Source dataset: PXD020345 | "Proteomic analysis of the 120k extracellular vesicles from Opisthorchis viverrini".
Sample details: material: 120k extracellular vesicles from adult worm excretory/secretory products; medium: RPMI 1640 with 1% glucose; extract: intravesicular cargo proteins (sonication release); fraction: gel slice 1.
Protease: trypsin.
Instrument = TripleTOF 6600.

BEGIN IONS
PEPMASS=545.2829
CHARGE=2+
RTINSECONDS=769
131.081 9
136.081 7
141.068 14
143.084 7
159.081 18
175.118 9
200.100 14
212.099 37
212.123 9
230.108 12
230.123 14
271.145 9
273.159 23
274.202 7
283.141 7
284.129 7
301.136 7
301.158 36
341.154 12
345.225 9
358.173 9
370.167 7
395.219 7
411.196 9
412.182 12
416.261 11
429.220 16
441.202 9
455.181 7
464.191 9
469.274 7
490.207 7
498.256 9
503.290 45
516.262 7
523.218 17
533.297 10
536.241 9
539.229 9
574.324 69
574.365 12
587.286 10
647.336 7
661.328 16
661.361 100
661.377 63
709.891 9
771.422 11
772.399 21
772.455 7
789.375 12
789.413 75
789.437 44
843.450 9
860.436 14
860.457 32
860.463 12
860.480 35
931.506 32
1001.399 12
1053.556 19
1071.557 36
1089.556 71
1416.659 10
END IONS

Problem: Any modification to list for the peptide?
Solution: No reportable modification.

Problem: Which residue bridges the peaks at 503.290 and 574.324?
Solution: A gap of 71.034 fits alanine (A), residue mass 71.037.

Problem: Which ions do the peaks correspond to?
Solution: 131.081 a2, 141.068 b2-H2O, 143.084 int(AA), 159.081 b2, 175.118 y1, 200.100 int(AQ), 212.099 b3-H2O, 230.108 b3, 271.145 int(AAQ), 273.159 a4, 283.141 b4-H2O, 301.158 b4, 345.225 y3, 358.173 int(SAAQ), 395.219 y8++, 411.196 b5-H2O, 412.182 b5-NH3, 416.261 y4, 429.220 b5, 503.290 y5, 574.324 y6, 587.286 b7, 661.361 y7, 771.422 y8-H2O, 772.399 y8-NH3, 789.413 y8, 843.450 y9-NH3, 860.457 y9, 931.506 y10, 1089.556 prec

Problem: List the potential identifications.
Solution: ASAAQSASAAVR - very strong